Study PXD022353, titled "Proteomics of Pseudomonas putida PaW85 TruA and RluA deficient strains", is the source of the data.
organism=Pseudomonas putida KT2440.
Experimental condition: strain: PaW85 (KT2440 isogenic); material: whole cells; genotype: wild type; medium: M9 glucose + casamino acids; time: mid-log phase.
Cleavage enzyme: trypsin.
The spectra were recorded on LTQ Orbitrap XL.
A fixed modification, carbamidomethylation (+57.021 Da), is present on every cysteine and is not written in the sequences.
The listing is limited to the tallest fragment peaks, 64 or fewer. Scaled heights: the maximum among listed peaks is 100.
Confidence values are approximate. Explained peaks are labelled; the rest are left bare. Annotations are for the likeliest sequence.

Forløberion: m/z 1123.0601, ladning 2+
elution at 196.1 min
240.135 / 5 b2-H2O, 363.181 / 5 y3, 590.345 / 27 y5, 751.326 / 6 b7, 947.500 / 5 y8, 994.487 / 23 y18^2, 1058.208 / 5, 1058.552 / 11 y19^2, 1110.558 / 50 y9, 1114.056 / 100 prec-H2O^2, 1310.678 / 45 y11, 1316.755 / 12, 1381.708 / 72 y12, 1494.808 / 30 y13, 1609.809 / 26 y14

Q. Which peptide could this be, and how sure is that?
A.
- EKGSSFDIASIYELDKVMGR	99%

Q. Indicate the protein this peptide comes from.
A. ornithine decarboxylase (speC, Q88PI6), residues 70 to 89.